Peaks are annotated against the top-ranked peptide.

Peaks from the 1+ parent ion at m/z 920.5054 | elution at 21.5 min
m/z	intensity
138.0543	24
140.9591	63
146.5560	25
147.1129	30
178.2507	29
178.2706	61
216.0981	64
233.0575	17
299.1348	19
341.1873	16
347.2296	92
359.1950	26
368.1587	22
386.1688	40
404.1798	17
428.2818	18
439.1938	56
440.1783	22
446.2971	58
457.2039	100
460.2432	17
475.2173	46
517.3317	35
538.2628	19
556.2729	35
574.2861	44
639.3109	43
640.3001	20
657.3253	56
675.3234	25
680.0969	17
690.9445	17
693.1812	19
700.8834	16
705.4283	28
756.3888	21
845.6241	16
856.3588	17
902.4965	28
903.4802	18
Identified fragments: 147.1129 is y1; 347.2296 is y3; 446.2971 is y4; 517.3317 is y5; 216.0981 is b2; 404.1798 is b4; 475.2173 is b5; 574.2861 is b6; 675.3234 is b7; 428.2818 is y4-H2O; 386.1688 is b4-H2O; 457.2039 is b5-H2O; 556.2729 is b6-H2O; 657.3253 is b7-H2O; 756.3888 is b8-H2O; 902.4965 is prec-H2O; 903.4802 is prec-NH3; 359.1950 is TSAV internal
Candidate sequences:
  NTTSAVTVK, probability 99%
Modified residues: none | Formula: C38H69N11O15 | Calculated monoisotopic mass: 919.4975 Da | Mass error: +0.7 ppm | Explained intensity: 56% | Measured neutral mass: 919.498 Da | Stretches of unproven order: N1-T2, T3-S4

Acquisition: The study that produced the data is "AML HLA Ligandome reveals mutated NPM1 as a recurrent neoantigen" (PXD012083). Origin (species): Homo sapiens. The spectra come from peptides that were not subjected to protease digestion. The data were collected using HCD fragmentation.